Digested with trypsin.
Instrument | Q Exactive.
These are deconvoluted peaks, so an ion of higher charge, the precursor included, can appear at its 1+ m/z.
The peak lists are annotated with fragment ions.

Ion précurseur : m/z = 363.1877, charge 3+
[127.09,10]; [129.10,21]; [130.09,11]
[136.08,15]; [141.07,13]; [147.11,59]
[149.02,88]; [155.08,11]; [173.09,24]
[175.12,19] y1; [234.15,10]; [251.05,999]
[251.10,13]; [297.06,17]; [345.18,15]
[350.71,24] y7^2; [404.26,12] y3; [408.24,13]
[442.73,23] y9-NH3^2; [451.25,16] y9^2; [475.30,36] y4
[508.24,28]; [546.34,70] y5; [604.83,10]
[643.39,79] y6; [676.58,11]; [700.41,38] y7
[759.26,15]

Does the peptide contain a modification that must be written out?
Nope.

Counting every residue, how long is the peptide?
11 residues in total.

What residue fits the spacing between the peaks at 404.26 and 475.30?
The spacing comes out at 71.04. That corresponds to alanine (A), residue mass 71.04.

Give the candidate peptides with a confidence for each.
ADNSGPAATKR, probability 99%

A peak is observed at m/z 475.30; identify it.
m/z 475.30 is assigned as y4, that is, the last 4 residues (ATKR), charge 1+.

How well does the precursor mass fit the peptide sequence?
Theory gives m/z 363.1879; the error is then -0.5 ppm.

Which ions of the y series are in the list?
y1, y3, y4, y5, y6, y7 and y9.